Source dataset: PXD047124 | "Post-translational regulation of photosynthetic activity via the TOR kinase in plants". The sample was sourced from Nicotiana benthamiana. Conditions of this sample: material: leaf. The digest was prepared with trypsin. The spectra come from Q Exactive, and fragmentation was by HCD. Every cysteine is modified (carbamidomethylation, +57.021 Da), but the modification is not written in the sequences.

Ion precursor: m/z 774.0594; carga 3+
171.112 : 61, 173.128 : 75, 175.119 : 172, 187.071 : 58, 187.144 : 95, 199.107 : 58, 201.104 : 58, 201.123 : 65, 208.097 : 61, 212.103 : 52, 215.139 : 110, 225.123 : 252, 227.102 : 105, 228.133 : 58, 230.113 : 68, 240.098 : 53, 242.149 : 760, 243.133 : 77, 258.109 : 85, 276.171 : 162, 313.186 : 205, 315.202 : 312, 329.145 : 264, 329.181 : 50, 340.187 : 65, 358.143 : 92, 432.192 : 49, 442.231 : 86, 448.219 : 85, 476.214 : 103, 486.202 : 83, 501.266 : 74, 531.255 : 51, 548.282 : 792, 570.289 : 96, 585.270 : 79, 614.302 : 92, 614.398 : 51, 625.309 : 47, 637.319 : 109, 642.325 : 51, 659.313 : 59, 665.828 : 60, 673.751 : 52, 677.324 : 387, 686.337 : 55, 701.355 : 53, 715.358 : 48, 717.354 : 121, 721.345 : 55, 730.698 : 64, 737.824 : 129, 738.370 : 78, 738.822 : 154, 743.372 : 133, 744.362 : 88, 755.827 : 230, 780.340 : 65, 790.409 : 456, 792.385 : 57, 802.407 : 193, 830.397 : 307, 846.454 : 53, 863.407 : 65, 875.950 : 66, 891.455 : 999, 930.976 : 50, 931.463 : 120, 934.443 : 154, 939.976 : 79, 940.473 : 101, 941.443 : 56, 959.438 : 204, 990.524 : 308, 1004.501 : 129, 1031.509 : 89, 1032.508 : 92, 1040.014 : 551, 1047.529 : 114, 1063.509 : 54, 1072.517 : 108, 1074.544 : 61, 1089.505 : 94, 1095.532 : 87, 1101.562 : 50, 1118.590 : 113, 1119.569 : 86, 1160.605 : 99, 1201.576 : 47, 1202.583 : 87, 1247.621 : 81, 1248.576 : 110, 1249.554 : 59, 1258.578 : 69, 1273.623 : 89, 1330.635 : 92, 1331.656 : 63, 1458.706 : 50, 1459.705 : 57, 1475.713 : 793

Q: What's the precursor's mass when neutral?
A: Take the m/z, subtract 1.00728, multiply what remains by 3, and you get 2319.156 Da.

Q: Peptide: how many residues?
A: Residues: 19.

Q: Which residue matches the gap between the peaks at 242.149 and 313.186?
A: Between the peaks lies a gap of 71.037, matching alanine (A), for which the residue mass is 71.037.

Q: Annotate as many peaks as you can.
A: 175.119 y1 +R | 548.282 y4 +PFE | 677.324 y5 +E | 790.409 y6 +L | 891.455 y7 +T | 990.524 y8 +V | 1118.590 y9 +Q | 1247.621 y10 +E | 1475.713 y12 +PM | 738.370 y12^2 | 802.407 y13^2 +K | 875.950 y14^2 +F | 939.976 y15^2 +Q | 1004.501 y16^2 +E | 1040.014 y17^2 +A | 242.149 b2 +LQ | 313.186 b3 +A | 442.231 b4 +E | 570.289 b5 +Q | 717.354 b6 +F | 1202.583 b10 | 1330.635 b11 +Q | 665.828 b11^2 | 715.358 b12^2 +V | 531.255 y4-NH3 | 659.313 y5-H2O | 1101.562 y9-NH3 | 1458.706 y12-NH3 | 930.976 y15-H2O^2 | 931.463 y15-NH3^2 | 1031.509 y17-NH3^2 | 1095.532 y18-NH3^2 | 225.123 b2-NH3 | 173.128 VT-CO internal | 187.144 TL-CO internal | 199.107 EP-CO internal | 201.123 VT internal | 215.139 TL internal | 227.102 EP internal | 228.133 QV internal | 230.113 EQ-CO internal | 240.098 EQ-H2O internal | 243.133 LE internal | 258.109 EQ internal | 276.171 FK internal | 329.145 QAE internal | 329.181 QVT internal | 340.187 LEP internal | 358.143 PME internal | 476.214 AEQF internal | 486.202 PMEQ internal | 585.270 PMEQV internal | 940.473 y15^2 M+1 | 1459.705 y12-NH3 M+1

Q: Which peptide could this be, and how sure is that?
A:
* LQAEQFKPMEQVTLEPFER (prob. 99%)
Probable co-eluting peptide: MGINPIMM(+15.99)SAGELESGNAGEPAK (3+, m/z 774.03): 315.202 y3 | 501.266 y5 | 743.372 y8 | 830.397 y9 | 959.438 y10